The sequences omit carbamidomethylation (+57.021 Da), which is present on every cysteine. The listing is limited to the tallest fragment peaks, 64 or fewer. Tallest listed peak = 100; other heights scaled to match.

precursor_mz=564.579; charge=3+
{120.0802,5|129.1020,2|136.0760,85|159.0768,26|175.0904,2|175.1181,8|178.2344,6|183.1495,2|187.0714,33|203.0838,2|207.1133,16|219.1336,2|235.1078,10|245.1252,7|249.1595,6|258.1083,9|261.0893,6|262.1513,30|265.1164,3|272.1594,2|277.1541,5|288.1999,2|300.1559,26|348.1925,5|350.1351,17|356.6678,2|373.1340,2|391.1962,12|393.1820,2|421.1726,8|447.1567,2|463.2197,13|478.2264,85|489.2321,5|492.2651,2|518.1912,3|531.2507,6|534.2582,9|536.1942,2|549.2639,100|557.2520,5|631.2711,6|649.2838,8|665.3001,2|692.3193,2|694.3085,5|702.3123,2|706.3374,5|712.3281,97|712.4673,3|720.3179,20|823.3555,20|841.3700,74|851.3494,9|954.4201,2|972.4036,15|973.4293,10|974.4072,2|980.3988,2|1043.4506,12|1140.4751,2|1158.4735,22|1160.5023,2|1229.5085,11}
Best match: DALYADAMEYASESR
Conf.: 0.99
Modified residues: none
Chemical formula: C71H106N18O28S
Share of listed intensity explained: 91%
Bonds covered: 13 of 14
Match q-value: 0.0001
Measured neutral mass: 1690.715 Da
Marked peaks:
{120.0802,5 = ?|129.1020,2 = ?|136.0760,85 = imm. Y|159.0768,26 = a2|175.0904,2 = int. AM-CO|175.1181,8 = y1|178.2344,6 = ?|183.1495,2 = ?|187.0714,33 = b2|203.0838,2 = int. AM|207.1133,16 = int. YA-CO|219.1336,2 = ?|235.1078,10 = int. YA|245.1252,7 = y2-NH3|249.1595,6 = int. LY-CO|258.1083,9 = int. ADA|261.0893,6 = int. ME|262.1513,30 = y2|265.1164,3 = ?|272.1594,2 = a3|277.1541,5 = int. LY|288.1999,2 = ?|300.1559,26 = b3|348.1925,5 = int. ALY|350.1351,17 = int. YAD|356.6678,2 = y6^2+|373.1340,2 = ?|391.1962,12 = y3|393.1820,2 = ?|421.1726,8 = int. YADA|447.1567,2 = int. DAME|463.2197,13 = b4|478.2264,85 = y4|489.2321,5 = ?|492.2651,2 = ?|518.1912,3 = ?|531.2507,6 = y5-H2O|534.2582,9 = b5|536.1942,2 = ?|549.2639,100 = y5|557.2520,5 = ?|631.2711,6 = b6-H2O|649.2838,8 = b6|665.3001,2 = ?|692.3193,2 = ?|694.3085,5 = ?|702.3123,2 = b7-H2O|706.3374,5 = ?|712.3281,97 = y6|712.4673,3 = ?|720.3179,20 = b7|823.3555,20 = y7-H2O|841.3700,74 = y7|851.3494,9 = ?|954.4201,2 = ?|972.4036,15 = y8|973.4293,10 = ?|974.4072,2 = ?|980.3988,2 = b9|1043.4506,12 = y9|1140.4751,2 = y10-H2O|1158.4735,22 = y10|1160.5023,2 = ?|1229.5085,11 = y11}

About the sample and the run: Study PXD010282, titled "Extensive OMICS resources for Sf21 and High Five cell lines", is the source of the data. Species listed for the study: Spodoptera frugiperda and Trichoplusia ni. Digestion enzyme: trypsin. The peak lists were processed by MaxQuant, which moves fragments of known charge to their 1+ m/z.